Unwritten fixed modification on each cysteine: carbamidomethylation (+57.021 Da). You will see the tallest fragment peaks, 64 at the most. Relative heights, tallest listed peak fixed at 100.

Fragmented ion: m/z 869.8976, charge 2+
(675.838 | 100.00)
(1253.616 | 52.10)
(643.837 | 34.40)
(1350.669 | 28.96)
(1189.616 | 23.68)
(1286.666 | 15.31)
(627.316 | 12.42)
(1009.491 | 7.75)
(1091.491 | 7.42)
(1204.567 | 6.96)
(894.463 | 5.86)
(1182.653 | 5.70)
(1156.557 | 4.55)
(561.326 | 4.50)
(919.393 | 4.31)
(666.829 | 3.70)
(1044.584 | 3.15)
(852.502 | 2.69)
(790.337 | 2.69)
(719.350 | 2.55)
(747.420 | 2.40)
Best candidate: ADDSPPFDM(+15.99)SVETALK
Assignment confidence: 99%
PTMs: oxidation on M9; Chemical formula: C74H115N17O29S; Share of listed intensity explained: 90%; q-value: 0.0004; Observed mass: 1737.781 Da; Order taken from the database: A1-D3, S10-V11, E12-K16
Peak labels: 675.84 (y12++), 1253.62 (y11), 643.84 (y12-CH4SO++), 1350.67 (y12), 1189.62 (y11-CH4SO), 1286.67 (y12-CH4SO), 627.32 (y11++), 1009.49 (y9), 894.46 (y8), 1156.56 (y10), 561.33 (y5), 666.83 (y12-H2O++), 719.35 (y13++), 747.42 (y7)

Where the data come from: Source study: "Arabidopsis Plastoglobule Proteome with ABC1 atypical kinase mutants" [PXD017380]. Sample from Arabidopsis thaliana. The sample: strain: Col-0; time: 2.5 weeks growth; medium: soil, 16 hour photoperiod. Digestion protease: trypsin. The measurements were made on Q Exactive.